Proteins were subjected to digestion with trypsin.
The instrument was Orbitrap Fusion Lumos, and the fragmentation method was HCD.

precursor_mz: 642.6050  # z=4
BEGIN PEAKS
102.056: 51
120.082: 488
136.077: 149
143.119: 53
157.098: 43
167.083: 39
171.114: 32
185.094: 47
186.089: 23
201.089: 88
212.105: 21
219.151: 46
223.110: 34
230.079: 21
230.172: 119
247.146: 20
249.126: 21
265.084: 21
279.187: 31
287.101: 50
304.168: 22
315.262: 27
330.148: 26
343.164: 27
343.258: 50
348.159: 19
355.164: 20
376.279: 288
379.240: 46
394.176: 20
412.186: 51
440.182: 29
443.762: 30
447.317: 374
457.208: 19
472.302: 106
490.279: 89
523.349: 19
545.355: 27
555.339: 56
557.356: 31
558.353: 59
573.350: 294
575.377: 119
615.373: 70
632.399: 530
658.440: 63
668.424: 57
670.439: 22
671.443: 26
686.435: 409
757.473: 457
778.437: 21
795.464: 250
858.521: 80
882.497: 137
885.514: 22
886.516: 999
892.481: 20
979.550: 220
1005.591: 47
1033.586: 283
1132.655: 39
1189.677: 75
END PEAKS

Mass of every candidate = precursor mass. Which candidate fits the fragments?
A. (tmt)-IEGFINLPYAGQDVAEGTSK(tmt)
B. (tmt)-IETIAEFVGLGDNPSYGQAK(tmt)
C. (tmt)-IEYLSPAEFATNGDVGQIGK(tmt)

Answer B: (tmt)-IETIAEFVGLGDNPSYGQAK(tmt).

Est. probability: 0.99
Labelled peaks: 886.516 [b6]; 632.399 [y4]; 120.082 [Imm-F]; 757.473 [b5]; 686.435 [b4]; 447.317 [y2]; 573.350 [b3]; 376.279 [y1]; 1033.586 [b7]; 795.464 [y5]; 979.550 [y7]; 136.077 [Imm-Y]; 882.497 [y6]; 575.377 [y3]; 230.172 [tag ion]; 472.302 [b2]; 490.279 [y7^2+]; 201.089 [AE internal]; 858.521 [a6]; 1189.677 [b9]; 615.373 [y4-NH3]; 658.440 [a4]; 558.353 [y3-NH3]; 668.424 [b4-H2O]; 555.339 [b3-H2O]; 143.119 [GL-CO internal]; 102.056 [Imm-E]; 343.258 [b1]; 287.101 [GDN internal]; 1005.591 [a7]; 185.094 [PS internal]; 219.151 [FV-CO internal]; 157.098 [VG internal]; 1132.655 [b8]; 167.083 [PS-H2O internal]; 171.114 [GL internal]; 545.355 [a3]; 343.164 [GLGD internal]; 315.262 [a1]; 330.148 [AEF-H2O internal]; 186.089 [GQ internal]; 304.168 [FVG internal]; 778.437 [y5-NH3]; 230.079 [DN internal]; 212.105 [NP internal]; 247.146 [FV internal]; 348.159 [AEF internal]